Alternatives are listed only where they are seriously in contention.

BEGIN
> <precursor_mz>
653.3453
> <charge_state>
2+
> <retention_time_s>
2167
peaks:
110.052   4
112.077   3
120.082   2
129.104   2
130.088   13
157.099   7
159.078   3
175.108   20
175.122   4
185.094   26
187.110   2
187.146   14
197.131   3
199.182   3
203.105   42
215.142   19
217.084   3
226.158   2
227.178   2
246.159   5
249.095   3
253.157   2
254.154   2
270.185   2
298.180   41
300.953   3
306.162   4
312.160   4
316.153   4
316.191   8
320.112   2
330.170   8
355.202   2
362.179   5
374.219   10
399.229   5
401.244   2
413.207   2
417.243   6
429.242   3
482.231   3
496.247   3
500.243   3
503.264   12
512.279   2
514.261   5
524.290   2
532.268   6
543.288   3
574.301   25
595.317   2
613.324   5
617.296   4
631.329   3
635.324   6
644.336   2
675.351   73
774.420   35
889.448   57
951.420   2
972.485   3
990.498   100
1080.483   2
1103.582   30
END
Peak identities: 175.122 y1 +R; 246.159 y2 +A; 374.219 y3 +Q; 503.264 y4 +E; 574.301 y5 +A; 675.351 y6 +T; 774.420 y7 +V; 889.448 y8 +D; 990.498 y9 +T; 1103.582 y10 +I; 203.105 b2 +TT; 316.191 b3 +I; 417.243 b4 +T; 532.268 b5 +D; 972.485 y9-H2O; 543.288 y10-H2O++; 185.094 b2-H2O; 298.180 b3-H2O; 399.229 b4-H2O; 514.261 b5-H2O; 613.324 b6-H2O; 175.108 a2; 644.336 p-H2O++; 187.146 TI-CO internal; 197.131 TI-H2O internal; 215.142 TI internal; 217.084 TD internal; 312.160 ITD-H2O internal; 316.153 TDV internal; 330.170 ITD internal; 429.242 ITDV internal
Best hit: TTITDVTAEQAR
How sure: high
Matched intensity: 85%; Order not fixed by the main ion series: none

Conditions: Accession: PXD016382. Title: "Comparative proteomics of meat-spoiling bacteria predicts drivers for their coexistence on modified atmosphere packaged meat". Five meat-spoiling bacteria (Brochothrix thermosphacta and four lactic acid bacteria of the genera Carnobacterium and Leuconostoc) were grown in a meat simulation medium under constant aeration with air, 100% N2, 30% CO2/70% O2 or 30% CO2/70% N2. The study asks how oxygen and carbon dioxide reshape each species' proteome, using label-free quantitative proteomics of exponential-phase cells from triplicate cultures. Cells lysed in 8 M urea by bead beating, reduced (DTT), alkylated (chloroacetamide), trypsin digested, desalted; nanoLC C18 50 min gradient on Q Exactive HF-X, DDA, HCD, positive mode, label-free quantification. Conditions of this sample: material: bacterial cells; medium: meat simulation medium; time: exponential growth phase. The sample was digested using trypsin. The fragmentation method was HCD, and the measurements were made on Q Exactive HF-X.